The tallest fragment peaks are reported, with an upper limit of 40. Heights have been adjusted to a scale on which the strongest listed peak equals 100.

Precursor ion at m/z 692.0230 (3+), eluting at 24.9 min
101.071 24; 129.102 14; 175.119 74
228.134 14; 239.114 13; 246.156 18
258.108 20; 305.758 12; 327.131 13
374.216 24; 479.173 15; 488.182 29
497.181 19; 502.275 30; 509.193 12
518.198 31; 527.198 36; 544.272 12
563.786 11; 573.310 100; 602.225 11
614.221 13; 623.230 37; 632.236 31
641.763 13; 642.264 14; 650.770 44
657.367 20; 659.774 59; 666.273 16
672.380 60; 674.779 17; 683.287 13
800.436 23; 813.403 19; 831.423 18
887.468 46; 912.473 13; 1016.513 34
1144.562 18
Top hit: [Carbamidomethyl]-TAKDALSSVQESQVAQQAR
Reliability: tentative, 40%
Runners-up: TAK[Carbamidomethyl]DALSSVQESQVAQQAR - doubtful, 20%; TAKD[Carbamidomethyl]ALSSVQESQVAQQAR - doubtful, 10%; another sequence or form - doubtful, 30%
Assigned peaks (top candidate):
y1+	175.119
y2+	246.156
y3+	374.216
y4+	502.275
y5+	573.310
y6+	672.380
y7+	800.436
y8+	887.468
y9+	1016.513
y10+	1144.562
b5+	544.272
b8+	831.423
y10-H2O++	563.786
b8-H2O+	813.403
b9-H2O+	912.473
internal VQ	228.134
internal QE	258.108
imm Q	101.071

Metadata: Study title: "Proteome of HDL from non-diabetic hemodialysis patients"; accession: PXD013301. The sample material stems from Homo sapiens. Conditions of this sample: material: HDL from plasma; clinical group: healthy control (potential kidney donor). Enzyme used for proteolysis: trypsin. Analysis was carried out on Q Exactive.